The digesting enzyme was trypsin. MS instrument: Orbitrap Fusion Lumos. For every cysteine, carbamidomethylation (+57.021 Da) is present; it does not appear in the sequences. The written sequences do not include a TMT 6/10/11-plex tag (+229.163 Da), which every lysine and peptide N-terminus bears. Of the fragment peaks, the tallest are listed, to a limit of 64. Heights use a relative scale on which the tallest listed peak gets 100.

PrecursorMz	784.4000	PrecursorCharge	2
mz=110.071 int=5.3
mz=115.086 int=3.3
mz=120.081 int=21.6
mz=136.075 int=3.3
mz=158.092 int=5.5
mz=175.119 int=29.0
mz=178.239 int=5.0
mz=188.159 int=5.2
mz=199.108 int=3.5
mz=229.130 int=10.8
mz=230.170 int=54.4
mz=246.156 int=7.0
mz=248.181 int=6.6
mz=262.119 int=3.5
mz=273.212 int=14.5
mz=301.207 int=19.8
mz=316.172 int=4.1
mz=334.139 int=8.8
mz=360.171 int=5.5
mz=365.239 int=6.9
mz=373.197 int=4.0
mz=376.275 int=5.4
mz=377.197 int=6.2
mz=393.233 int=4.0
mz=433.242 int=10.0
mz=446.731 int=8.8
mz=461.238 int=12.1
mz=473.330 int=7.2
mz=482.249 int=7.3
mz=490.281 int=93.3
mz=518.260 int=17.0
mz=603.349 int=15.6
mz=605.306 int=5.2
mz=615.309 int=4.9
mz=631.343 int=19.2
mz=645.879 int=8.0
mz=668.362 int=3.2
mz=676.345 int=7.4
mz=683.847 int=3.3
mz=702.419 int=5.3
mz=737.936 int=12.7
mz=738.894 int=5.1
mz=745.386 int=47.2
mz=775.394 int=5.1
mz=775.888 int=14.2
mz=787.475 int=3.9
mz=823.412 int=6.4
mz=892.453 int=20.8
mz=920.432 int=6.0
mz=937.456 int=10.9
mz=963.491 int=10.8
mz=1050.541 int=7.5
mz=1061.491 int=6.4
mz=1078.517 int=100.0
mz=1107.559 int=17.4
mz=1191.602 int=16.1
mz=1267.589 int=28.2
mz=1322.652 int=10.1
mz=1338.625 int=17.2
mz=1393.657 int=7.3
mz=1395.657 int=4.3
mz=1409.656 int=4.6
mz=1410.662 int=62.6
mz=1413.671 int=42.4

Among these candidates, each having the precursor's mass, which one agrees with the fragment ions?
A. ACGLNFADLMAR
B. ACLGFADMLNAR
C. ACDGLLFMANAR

A.

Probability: 99%
Marked peaks: 1078.517 -> b8, 490.281 -> y4, 230.170 -> cleaved tag, 745.386 -> b5, 175.119 -> y1, 1267.589 -> y11, 120.081 -> imm. F, 892.453 -> b6, 301.207 -> b1, 631.343 -> b4, 1107.559 -> y10, 518.260 -> b3, 1191.602 -> b9, 603.349 -> a4, 273.212 -> a1, 775.888 -> prec-NH3++, 461.238 -> b2, 937.456 -> y8, 229.130 -> y2-NH3, 963.491 -> b7, 1322.652 -> b10, 433.242 -> a2, 334.139 -> int FAD, 1050.541 -> y9, 676.345 -> y6, 246.156 -> y2, 823.412 -> y7, 1061.491 -> b8-NH3, 377.197 -> y3, 920.432 -> y8-NH3, 360.171 -> y3-NH3, 158.092 -> y1-NH3, 605.306 -> y5, 775.394 -> prec-H2O++, 262.119 -> int NF